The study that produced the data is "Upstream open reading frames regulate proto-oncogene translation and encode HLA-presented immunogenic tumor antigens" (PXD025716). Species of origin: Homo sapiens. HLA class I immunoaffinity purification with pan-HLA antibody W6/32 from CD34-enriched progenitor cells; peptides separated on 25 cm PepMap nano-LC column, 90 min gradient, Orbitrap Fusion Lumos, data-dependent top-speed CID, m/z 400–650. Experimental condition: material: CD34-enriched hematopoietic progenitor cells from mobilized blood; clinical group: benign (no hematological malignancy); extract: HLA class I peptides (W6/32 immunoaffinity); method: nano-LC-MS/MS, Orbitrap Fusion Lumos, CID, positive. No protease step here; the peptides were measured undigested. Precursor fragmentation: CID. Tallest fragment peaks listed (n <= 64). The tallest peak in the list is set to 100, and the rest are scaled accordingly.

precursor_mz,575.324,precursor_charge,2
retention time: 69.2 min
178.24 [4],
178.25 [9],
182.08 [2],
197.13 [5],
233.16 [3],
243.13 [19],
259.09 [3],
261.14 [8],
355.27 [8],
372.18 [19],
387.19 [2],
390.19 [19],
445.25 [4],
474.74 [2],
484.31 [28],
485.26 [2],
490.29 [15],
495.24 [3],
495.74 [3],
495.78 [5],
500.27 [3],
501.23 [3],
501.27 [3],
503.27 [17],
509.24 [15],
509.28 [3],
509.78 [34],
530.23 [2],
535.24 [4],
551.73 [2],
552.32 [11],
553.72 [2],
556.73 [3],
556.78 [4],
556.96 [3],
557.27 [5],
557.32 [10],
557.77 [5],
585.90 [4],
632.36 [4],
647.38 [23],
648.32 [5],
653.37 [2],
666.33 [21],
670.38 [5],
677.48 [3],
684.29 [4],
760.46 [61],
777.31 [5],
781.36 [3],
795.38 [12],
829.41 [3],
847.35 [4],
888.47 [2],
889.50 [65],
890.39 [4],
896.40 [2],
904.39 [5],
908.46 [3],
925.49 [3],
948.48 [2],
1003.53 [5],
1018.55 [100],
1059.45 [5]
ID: KLLEYIEEI (99%)
Elemental formula: C54H88N10O17
Protein match: Hyaluronan mediated motility receptor (HMMR, O75330)
Location: 232-240
Species: Homo sapiens
Fragment annotation: [(1018.55, "b8"), (889.50, "b7"), (760.46, "b6"), (509.78, "b8++"), (484.31, "b4"), (647.38, "b5"), (666.33, "y5"), (372.18, "y3-H2O"), (243.13, "y2-H2O"), (390.19, "y3"), (503.27, "y4"), (795.38, "y6"), (261.14, "y2"), (355.27, "b3"), (1003.53, "y8-H2O"), (648.32, "y5-H2O"), (535.24, "int. EYIE"), (445.25, "b7++"), (259.09, "int. EE"), (908.46, "y7"), (485.26, "y4-H2O")]